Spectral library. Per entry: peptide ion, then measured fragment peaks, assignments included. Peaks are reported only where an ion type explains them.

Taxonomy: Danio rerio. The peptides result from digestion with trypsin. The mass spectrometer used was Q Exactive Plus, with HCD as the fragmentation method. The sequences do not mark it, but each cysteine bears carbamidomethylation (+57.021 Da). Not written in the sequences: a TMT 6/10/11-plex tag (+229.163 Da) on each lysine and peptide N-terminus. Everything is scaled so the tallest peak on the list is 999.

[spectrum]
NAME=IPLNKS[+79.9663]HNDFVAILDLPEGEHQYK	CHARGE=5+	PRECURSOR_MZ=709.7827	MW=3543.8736
Peak m/z,Height,Annotation
110.0715,132,immonium H
120.0808,157,immonium F
230.1686,255,tag ion
342.1998,132,ILD internal
343.2515,165,b_1
376.2726,395,y_1
413.2364,145,AILD internal
495.7602,143,y_6^2
519.9407,238,b_9^3
539.3351,260,y_2
568.9615,287,b_10^3
601.9864,175,b_11^3
608.8067,999,y_8^2
625.6639,237,b_12^3
665.3478,352,y_9^2
667.3914,193,y_3
722.8604,356,y_10^2
779.4040,400,b_9^2
804.4517,226,y_4
835.9444,172,y_12^2
871.4618,187,y_13^2
889.0055,139,b_12-98^2
1216.6074,268,y_8
P(correct): 99%

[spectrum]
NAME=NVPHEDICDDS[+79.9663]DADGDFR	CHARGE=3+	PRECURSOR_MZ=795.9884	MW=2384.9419
Peak m/z,Height,Annotation
110.0710,89,immonium H
175.1182,98,y_1
230.1691,58,tag ion
322.1858,617,y_2
339.1986,267,b_4^2
344.2113,108,b_1
403.7194,179,b_5^2
415.2847,71,a_2
443.2793,457,b_2
452.2272,37,b_6-18^2
461.2326,999,b_6^2
479.1865,44,PHED internal
494.2333,173,y_4
517.7748,125,b_7^2
540.3313,65,b_3
597.7889,44,b_8^2
655.3024,66,b_9^2
677.3896,102,b_4
680.2962,119,y_6
712.8147,36,b_10^2
763.3248,125,precursor-98^3
804.8391,54,b_12-98^2
864.3436,57,y_8-98
921.4584,77,b_6
979.3706,106,y_9-98
1034.5441,36,b_7
1094.3969,99,y_10-98
1254.4280,115,y_11-98
P(correct): 99%